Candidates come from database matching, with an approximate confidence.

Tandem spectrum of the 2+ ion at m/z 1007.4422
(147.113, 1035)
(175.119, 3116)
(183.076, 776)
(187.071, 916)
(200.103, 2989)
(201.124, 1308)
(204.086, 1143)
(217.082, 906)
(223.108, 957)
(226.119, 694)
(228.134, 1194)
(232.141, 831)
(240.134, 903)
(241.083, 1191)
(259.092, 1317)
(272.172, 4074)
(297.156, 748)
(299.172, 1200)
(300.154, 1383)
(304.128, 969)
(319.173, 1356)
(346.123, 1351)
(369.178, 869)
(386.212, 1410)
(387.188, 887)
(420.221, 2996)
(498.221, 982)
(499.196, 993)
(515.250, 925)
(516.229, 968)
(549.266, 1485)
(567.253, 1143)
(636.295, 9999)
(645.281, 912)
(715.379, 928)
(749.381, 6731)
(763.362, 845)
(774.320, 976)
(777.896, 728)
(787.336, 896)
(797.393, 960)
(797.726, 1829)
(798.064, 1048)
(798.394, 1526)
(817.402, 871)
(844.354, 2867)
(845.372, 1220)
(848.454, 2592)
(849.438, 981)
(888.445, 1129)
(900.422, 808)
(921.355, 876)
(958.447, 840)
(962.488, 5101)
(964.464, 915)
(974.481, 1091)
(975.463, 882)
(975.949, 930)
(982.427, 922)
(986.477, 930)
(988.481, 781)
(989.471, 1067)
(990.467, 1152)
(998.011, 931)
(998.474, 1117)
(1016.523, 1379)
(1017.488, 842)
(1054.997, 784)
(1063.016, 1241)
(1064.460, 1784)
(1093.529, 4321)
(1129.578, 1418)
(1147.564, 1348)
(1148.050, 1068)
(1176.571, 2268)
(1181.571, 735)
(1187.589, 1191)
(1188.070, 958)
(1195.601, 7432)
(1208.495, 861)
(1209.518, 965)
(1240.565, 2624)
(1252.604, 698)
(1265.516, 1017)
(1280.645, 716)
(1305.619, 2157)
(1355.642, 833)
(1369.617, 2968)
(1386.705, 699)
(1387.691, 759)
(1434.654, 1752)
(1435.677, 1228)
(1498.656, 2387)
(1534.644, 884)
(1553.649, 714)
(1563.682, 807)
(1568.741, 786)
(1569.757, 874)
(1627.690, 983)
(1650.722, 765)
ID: ADLSEEEM[Oxidation]MNVISETSGR
Reliability: 99%
PTMs: oxidation on M8; Error: +1.6 ppm; Share of listed intensity explained: 44%; Cleavages seen: 16 of 17; Measured neutral mass: 2012.870 Da; Residues the ladder does not order: A1-D2
Explained peaks: 175.119 y1+ | 187.071 b2+ | 232.141 y2+ | 300.154 b3+ | 319.173 y3+ | 346.123 internal-SEE | 369.178 b4-H2O+ | 387.188 b4+ | 420.221 y4+ | 498.221 b5-H2O+ | 516.229 b5+ | 549.266 y5+ | 636.295 y6+ | 645.281 b6+ | 749.381 y7+ | 774.320 b7+ | 848.454 y8+ | 921.355 b8+ | 962.488 y9+ | 1093.529 y10+ | 1176.571 y11-CH4SO+ | 1240.565 y11+ | 1265.516 b11+ | 1305.619 y12-CH4SO+ | 1369.617 y12+ | 1434.654 y13-CH4SO+ | 1498.656 y13+ | 1627.690 y14+ | 1650.722 y15-CH4SO+

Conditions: Organism of origin: Pocillopora acuta. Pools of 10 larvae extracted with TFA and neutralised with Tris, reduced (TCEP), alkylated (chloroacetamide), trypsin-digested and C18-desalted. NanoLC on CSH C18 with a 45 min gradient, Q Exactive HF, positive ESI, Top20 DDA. Experimental condition: material: whole larvae (pool of 10); time: planula larva. For digestion, trypsin was used. For these measurements the instrument was Q Exactive HF and fragmentation was done by HCD.